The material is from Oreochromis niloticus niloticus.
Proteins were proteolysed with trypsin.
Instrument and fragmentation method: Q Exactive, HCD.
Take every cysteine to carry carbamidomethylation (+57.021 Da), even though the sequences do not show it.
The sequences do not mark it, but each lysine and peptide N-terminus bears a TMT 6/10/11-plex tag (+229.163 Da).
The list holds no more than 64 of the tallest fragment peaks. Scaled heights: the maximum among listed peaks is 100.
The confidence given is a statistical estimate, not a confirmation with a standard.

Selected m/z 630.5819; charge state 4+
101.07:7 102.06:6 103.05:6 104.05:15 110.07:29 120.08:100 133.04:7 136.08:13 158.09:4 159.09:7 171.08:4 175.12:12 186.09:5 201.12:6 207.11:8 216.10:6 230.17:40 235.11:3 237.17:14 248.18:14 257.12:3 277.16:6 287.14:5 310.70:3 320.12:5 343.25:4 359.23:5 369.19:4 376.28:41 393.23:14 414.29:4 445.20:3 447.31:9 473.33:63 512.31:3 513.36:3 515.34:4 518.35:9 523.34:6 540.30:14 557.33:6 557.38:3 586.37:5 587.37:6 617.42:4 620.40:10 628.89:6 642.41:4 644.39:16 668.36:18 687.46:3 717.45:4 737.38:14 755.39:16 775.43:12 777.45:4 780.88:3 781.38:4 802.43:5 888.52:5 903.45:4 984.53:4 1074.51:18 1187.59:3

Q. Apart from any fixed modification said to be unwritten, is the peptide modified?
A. No, nothing to report.

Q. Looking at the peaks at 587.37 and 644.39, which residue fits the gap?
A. The residue matching the gap of 57.02 is glycine (G), residue mass 57.02.

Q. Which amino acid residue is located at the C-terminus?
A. K, lysine.

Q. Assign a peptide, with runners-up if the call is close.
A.
#1 YFQSFGDLSTNAAIMGNPK, probability 0.99

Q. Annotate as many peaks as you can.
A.
  376.28 y1 +K
  473.33 y2 +P
  237.17 y2(2+)
  587.37 y3 +N
  644.39 y4 +G
  775.43 y5 +M
  888.52 y6 +I
  393.23 b1 +Y
  540.30 b2 +F
  668.36 b3 +Q
  755.39 b4 +S
  1074.51 b7 +FGD
  1187.59 b8 +L
  737.38 b4-H2O
  512.31 a2
  158.09 internal-NA-CO
  186.09 internal-NA
  201.12 internal-LS
  207.11 internal-SF-CO
  216.10 internal-QS
  235.11 internal-SF
  257.12 internal-NAA
  287.14 internal-TNA
  320.12 internal-FGD
  101.07 immonium Q
  104.05 immonium M
  120.08 immonium F
  136.08 immonium Y
  230.17 tag ion